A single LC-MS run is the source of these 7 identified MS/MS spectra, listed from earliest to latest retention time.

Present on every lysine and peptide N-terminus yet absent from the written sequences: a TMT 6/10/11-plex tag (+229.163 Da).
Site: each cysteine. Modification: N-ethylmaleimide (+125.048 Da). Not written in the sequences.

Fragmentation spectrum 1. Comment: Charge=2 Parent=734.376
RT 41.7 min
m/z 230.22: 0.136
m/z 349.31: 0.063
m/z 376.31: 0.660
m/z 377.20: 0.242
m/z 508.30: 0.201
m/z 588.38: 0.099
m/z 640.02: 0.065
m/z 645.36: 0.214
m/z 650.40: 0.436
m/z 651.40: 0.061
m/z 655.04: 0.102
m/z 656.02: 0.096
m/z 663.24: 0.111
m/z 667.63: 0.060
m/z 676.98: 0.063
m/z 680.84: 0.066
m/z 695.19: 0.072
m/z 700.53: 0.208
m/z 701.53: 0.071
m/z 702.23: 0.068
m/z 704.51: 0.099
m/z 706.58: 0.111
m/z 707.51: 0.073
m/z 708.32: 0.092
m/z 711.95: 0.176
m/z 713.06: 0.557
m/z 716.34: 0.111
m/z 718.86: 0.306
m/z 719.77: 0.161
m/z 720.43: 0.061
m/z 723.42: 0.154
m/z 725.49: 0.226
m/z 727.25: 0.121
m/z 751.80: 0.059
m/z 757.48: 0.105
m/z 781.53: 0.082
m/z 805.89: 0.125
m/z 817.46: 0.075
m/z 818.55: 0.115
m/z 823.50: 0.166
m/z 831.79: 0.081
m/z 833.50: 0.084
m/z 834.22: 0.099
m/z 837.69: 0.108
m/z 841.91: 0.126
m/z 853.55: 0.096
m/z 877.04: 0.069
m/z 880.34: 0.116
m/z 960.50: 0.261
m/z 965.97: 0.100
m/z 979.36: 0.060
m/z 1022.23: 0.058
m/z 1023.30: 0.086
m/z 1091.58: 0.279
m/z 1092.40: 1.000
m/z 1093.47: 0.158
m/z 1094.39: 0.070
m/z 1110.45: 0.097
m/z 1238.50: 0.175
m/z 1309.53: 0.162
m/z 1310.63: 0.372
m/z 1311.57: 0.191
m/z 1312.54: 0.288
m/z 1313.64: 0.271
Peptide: FMCSGPDK (fairly high, 95%)
Backbone bonds with an ion: 5 of 7 | Observed mass: 1466.737 Da
Marked peaks: 349.31 a1, 376.31 y1, 508.30 b2, 588.38 y3, 645.36 y4, 708.32 a3, 725.49 p-H2O++, 823.50 b4, 880.34 b5, 960.50 y6, 1091.58 y7, 1092.40 b7, 1093.47 b7 isotope

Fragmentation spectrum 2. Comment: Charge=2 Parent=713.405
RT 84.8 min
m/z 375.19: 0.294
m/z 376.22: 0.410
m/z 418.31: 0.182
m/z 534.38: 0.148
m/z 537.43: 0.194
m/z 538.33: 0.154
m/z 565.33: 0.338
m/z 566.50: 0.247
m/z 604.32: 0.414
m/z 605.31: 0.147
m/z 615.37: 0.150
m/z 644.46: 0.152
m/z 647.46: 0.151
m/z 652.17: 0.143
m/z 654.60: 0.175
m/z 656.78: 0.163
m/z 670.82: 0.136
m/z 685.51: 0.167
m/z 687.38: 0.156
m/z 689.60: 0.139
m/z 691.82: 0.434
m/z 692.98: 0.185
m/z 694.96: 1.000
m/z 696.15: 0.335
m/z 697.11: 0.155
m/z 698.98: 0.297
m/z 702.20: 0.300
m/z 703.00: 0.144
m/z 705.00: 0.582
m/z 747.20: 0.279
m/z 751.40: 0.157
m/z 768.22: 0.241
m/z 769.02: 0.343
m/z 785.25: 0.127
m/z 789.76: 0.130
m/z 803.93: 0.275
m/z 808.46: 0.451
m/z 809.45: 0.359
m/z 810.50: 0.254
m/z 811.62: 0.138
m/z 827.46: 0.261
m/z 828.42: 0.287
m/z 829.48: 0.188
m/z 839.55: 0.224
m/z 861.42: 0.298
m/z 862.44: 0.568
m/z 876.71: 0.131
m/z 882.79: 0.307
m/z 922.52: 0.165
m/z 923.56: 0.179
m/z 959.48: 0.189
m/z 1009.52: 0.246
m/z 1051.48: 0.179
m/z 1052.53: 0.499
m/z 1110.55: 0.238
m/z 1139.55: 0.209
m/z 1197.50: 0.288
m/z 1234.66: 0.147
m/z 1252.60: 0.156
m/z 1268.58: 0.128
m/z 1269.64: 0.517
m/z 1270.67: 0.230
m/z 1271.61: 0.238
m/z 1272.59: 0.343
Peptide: STFPFLESLR (fairly high, 90%)
Backbone bonds with an ion: 4 of 9 | Observed mass: 1424.795 Da
Marked peaks: 375.19 y3, 418.31 b2, 537.43 a3, 565.33 b3, 644.46 b4-H2O, 861.42 y7, 922.52 b6, 1051.48 b7

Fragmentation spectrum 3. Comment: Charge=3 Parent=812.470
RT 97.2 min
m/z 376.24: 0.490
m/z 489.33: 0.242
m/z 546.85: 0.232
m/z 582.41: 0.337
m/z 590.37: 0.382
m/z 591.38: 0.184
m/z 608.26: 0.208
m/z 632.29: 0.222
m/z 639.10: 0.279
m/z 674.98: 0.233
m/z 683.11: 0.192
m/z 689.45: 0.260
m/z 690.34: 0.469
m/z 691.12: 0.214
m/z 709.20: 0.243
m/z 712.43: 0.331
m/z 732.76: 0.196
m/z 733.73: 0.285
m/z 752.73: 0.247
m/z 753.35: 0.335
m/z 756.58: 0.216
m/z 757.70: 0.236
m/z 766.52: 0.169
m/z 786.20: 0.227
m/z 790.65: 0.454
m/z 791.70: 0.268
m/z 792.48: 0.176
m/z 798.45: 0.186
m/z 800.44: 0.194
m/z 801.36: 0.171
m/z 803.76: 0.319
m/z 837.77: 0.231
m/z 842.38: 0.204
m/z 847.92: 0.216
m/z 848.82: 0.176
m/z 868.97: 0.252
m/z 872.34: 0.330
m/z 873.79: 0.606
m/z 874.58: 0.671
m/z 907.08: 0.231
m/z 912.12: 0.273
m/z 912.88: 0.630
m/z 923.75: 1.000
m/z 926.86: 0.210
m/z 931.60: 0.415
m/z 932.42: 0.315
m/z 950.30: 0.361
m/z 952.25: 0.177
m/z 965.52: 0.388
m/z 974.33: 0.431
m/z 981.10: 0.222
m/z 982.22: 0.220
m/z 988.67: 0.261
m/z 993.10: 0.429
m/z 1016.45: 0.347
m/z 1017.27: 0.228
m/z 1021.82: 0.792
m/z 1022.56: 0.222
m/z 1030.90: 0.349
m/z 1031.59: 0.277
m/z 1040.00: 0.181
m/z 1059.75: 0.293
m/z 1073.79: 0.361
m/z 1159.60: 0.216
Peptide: SPYIPPHAALCLEVTLK (high, 99%)
Backbone bonds with an ion: 10 of 16 | Observed mass: 2434.388 Da
Marked peaks: 376.24 y1, 489.33 y2, 546.85 b8++, 582.41 b9++, 590.37 y3, 591.38 y3 isotope, 639.10 b10++, 674.98 y15+++, 689.45 y4, 690.34 b4, 753.35 b11++, 800.44 y5-H2O or b12-H2O++, 873.79 y13++ or b13++, 923.75 b14++, 931.60 y6, 932.42 y6 isotope, 974.33 b15++, 1030.90 b16++, 1159.60 y7

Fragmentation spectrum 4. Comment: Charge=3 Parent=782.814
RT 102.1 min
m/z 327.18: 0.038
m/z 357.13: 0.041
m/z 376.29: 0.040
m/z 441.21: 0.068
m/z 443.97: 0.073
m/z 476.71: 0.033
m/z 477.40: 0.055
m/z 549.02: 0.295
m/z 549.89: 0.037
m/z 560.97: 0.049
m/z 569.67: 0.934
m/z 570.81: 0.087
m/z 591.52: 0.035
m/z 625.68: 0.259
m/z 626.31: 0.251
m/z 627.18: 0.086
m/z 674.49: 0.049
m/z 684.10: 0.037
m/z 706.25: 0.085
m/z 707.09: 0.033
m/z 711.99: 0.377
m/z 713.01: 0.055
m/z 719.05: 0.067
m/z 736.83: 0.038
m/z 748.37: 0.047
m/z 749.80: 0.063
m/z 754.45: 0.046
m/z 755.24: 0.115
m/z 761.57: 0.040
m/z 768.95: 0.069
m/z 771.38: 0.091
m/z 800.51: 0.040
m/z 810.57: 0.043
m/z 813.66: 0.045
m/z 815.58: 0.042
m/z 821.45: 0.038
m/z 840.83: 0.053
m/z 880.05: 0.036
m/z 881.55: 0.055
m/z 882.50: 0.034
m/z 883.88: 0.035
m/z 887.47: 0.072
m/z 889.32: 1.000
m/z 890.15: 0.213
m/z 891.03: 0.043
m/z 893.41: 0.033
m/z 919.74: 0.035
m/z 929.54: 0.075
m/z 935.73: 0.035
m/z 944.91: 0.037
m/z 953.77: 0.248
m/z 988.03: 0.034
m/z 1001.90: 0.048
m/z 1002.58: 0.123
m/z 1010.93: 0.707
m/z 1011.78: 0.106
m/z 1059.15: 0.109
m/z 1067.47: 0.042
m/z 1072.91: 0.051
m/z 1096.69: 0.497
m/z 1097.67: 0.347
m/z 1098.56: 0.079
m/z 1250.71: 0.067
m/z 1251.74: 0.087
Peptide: SPVSPLAAQGIPLPAQLTK (fairly high, 90%)
Backbone bonds with an ion: 7 of 18 | Observed mass: 2345.420 Da
Marked peaks: 376.29 y1, 477.40 y2, 549.02 y8++, 569.67 b10++, 626.31 b11++, 674.49 b12++, 768.95 y13++, 810.57 b6, 881.55 b7, 882.50 b7 isotope, 1096.69 y8, 1097.67 y8 isotope, 1250.71 b11

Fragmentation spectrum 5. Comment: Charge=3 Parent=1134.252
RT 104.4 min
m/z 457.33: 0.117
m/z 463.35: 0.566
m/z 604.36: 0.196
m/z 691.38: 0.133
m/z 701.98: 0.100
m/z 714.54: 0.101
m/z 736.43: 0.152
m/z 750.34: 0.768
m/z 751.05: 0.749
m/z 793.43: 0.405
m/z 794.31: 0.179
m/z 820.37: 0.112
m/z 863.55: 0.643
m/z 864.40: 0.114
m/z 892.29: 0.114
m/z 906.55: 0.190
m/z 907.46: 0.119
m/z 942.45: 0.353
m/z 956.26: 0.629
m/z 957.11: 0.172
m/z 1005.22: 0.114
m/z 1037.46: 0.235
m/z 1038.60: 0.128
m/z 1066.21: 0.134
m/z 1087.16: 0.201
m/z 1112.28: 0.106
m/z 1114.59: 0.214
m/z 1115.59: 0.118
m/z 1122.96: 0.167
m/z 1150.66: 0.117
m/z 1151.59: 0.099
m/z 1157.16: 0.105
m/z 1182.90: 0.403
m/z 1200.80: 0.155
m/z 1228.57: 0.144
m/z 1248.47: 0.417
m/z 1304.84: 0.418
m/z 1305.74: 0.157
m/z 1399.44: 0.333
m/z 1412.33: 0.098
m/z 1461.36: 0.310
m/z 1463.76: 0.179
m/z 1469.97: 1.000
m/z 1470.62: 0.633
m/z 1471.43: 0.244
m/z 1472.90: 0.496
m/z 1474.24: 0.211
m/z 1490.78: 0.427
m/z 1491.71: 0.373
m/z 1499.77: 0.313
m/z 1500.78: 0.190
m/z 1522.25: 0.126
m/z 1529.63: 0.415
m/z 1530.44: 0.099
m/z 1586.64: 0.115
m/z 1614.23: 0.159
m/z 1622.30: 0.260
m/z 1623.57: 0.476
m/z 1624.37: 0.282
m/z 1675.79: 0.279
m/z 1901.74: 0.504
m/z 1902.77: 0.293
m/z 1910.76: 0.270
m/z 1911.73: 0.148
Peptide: NIFSFYLNRDPEGQPGGELMLGGTDSK (high, 99%)
Backbone bonds with an ion: 18 of 26 | Observed mass: 3399.734 Da
Marked peaks: 457.33 b2, 463.35 y2, 604.36 b3, 691.38 b4, 736.43 y5, 750.34 b10++, 793.43 y6, 794.31 y6 isotope, 820.37 b5-H2O, 863.55 b12++, 892.29 b13++, 906.55 y7, 907.46 y7 isotope, 956.26 b14++, 1037.46 y8, 1038.60 y8 isotope, 1087.16 y19++, 1114.59 b7, 1115.59 b7 isotope, 1150.66 y9, 1151.59 y9 isotope, 1182.90 b19++, 1200.80 y21++, 1228.57 b8, 1248.47 b20++, 1304.84 b21++, 1399.44 y24++, 1412.33 b24++, 1463.76 y25-H2O++, 1469.97 b25++, 1472.90 y25++, 1490.78 y13, 1491.71 y13 isotope, 1499.77 b10, 1500.78 b10 isotope, 1529.63 y26++, 1675.79 y15, 1901.74 y17, 1902.77 y17 isotope, 1910.76 b14, 1911.73 b14 isotope

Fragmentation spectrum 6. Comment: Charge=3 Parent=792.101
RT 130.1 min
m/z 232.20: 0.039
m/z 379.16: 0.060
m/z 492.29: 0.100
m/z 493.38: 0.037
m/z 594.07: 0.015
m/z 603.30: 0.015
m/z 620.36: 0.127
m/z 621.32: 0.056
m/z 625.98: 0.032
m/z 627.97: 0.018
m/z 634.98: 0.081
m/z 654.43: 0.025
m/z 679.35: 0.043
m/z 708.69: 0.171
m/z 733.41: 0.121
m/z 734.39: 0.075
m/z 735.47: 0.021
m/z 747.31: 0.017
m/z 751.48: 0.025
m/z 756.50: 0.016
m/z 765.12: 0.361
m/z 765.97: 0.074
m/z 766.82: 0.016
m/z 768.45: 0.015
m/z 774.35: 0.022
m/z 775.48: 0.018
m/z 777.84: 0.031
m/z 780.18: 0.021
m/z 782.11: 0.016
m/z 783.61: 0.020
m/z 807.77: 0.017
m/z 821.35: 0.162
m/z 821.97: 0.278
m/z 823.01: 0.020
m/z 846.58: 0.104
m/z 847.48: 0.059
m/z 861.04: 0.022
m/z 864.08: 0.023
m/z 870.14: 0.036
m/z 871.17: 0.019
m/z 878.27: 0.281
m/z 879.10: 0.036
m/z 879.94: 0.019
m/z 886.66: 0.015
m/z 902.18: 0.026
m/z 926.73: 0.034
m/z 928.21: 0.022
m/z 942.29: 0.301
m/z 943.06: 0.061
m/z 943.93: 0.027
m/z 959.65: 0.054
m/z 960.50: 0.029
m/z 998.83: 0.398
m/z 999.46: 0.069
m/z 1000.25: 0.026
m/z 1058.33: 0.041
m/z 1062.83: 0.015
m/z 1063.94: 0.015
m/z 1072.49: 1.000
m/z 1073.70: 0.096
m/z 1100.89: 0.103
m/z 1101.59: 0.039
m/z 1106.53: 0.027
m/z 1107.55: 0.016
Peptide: HGVMPSAETEFLLIQIFGR (high, 99%)
Backbone bonds with an ion: 12 of 18 | Observed mass: 2373.281 Da
Marked peaks: 232.20 y2, 379.16 y3, 492.29 y4, 493.38 y4 isotope, 620.36 y5, 621.32 y5 isotope, 634.98 b10++, 654.43 b4, 708.69 b11++, 751.48 b5, 765.12 b12++, 821.35 b13++, 846.58 y7, 847.48 y7 isotope, 861.04 y15++, 878.27 b14++, 926.73 y16++, 942.29 b15++, 959.65 y8, 960.50 y8 isotope, 998.83 b16++, 1072.49 b17++, 1100.89 b18++, 1106.53 y9, 1107.55 y9 isotope

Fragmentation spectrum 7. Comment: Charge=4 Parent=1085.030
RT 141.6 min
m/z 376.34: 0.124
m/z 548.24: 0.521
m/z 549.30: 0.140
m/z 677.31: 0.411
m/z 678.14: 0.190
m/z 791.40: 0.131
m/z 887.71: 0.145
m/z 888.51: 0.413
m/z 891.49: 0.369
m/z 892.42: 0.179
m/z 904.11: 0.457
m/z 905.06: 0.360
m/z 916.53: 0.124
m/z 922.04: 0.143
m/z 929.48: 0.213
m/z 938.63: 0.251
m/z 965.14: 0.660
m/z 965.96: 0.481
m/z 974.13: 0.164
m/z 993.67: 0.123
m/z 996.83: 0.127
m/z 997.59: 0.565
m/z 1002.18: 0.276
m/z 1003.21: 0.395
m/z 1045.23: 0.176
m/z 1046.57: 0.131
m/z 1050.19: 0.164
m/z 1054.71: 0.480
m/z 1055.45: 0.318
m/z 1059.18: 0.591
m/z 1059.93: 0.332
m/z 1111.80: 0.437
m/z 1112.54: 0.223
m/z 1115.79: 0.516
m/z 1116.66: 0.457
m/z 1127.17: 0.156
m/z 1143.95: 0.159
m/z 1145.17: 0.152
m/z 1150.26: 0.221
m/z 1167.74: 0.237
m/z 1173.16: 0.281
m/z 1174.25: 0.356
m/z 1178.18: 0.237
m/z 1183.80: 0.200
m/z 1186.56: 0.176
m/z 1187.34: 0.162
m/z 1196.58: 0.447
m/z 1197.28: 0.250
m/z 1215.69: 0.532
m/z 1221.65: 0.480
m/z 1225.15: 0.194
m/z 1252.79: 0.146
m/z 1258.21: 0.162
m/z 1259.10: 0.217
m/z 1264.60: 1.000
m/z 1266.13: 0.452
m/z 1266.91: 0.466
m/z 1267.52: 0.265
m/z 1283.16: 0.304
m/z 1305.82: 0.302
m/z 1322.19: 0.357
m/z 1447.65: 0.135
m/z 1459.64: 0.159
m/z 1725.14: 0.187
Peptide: QAIDDDCNQTGQMTAGLLDWPQGTFASQVTLEGDK (fairly high, 90%)
Backbone bonds with an ion: 11 of 34 | Observed mass: 4336.091 Da
Marked peaks: 376.34 y1, 548.24 y3, 549.30 y3 isotope, 677.31 y4, 678.14 y4 isotope, 791.40 y13++, 891.49 y6, 892.42 y6 isotope, 904.11 y15++, 974.13 b15++, 1050.19 b17-H2O++, 1054.71 y17++, 1059.18 b17++, 1115.79 b18++, 1167.74 y19++, 1173.16 b19++, 1196.58 y20++, 1266.13 b20++, 1305.82 b21-H2O++

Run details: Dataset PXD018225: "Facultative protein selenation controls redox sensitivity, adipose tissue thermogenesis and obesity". Origin (species): Mus musculus. The digest was prepared with trypsin. These are CID spectra acquired on LTQ Orbitrap Velos. Fragment tolerance: 0.5 m/z.